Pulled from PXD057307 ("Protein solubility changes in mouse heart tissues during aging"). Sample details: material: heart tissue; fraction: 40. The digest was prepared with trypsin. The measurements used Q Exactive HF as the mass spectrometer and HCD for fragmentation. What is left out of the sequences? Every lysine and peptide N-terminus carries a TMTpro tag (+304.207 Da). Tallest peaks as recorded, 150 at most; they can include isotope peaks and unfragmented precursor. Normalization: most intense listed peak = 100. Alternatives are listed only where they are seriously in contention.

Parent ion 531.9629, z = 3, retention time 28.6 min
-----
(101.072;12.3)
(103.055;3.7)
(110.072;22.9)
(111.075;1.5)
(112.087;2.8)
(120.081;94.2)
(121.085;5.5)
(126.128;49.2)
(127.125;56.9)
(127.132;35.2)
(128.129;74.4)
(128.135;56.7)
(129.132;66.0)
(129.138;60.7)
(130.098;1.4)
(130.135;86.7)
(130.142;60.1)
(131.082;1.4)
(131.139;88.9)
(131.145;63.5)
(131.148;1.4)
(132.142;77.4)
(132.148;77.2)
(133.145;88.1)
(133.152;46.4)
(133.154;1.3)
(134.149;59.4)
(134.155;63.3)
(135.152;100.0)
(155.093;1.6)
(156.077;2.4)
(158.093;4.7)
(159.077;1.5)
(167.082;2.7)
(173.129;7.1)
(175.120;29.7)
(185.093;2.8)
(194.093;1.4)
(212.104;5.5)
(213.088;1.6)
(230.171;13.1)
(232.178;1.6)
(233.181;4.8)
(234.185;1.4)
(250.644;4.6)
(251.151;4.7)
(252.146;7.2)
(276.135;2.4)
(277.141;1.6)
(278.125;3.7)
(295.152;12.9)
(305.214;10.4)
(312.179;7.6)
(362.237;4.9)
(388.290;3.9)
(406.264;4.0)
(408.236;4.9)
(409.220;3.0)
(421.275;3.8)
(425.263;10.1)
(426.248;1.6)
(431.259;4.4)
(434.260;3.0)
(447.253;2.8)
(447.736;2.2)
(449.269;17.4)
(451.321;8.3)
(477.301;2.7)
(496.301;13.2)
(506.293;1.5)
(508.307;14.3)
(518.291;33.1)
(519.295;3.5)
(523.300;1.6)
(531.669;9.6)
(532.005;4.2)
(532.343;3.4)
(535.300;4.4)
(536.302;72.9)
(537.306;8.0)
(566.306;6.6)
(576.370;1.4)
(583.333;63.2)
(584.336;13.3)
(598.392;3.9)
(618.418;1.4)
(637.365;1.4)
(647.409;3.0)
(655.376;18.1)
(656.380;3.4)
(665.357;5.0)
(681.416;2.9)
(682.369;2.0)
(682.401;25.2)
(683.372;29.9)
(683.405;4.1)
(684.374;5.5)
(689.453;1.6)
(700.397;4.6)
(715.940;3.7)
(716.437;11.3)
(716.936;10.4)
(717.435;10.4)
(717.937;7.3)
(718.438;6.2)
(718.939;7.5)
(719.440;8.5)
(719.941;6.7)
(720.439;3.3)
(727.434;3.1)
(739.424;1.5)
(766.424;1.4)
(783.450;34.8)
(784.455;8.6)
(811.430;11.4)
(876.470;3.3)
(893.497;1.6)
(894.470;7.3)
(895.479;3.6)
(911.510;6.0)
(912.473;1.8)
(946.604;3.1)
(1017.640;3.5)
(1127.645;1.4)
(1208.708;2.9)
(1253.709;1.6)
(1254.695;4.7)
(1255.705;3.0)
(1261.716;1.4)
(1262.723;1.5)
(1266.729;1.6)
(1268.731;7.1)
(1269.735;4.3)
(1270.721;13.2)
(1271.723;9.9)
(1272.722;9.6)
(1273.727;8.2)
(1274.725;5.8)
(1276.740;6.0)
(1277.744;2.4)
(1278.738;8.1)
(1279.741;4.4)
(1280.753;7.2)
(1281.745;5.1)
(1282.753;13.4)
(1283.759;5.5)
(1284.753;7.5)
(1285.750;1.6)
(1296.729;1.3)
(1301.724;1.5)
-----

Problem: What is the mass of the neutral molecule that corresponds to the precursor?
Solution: Take the m/z, subtract 1.00728, multiply what remains by 3, and you get 1592.867 Da.

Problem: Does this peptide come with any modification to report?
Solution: No, none to report.

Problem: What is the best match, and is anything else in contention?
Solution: {"GSSFQTVSALHR": "very high"}

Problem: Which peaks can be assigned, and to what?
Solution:
ion	m/z
immonium Q	101.07
immonium H	110.07
immonium H+i	111.08
immonium R-NH3	112.09
immonium F	120.08
immonium F+i	121.09
reporter	126.13
reporter	127.13
reporter	127.13
reporter	128.13
reporter	128.14
reporter	129.13
reporter	129.14
reporter	130.14
reporter	130.14
int SA-CO	131.08
reporter	131.14
reporter	131.15
reporter	131.15
reporter	132.14
reporter	132.15
reporter	133.15
reporter	133.15
reporter	133.15
reporter	134.15
reporter	134.16
reporter	135.15
y1-NH3	158.09
int SA	159.08
y1	175.12
int LH	251.15
int FQ	276.14
y2-NH3	295.15
whole tag	305.21
y2	312.18
b1	362.24
y3-NH3	408.24
int SALH	409.22
a2	421.28
y3	425.26
b2-H2O	431.26
y8-H2O^2	447.25
b2	449.27
y4	496.30
a3	508.31
b3-H2O	518.29
b3-H2O+i	519.30
b3	536.30
b3+i	537.31
y5-NH3	566.31
y5	583.33
y5+i	584.34
a4	655.38
a4+i	656.38
b4-H2O	665.36
y6	682.40
b4	683.37
y6+i	683.41
b4+i	684.37
y7-NH3	766.42
y7	783.45
y7+i	784.46
b5	811.43
y8-H2O	893.50
b6-H2O	894.47
b6-H2O+i	895.48
y8	911.51
b6	912.47

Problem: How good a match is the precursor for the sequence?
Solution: Since the calculated m/z is 531.9605, the error works out to +4.6 ppm.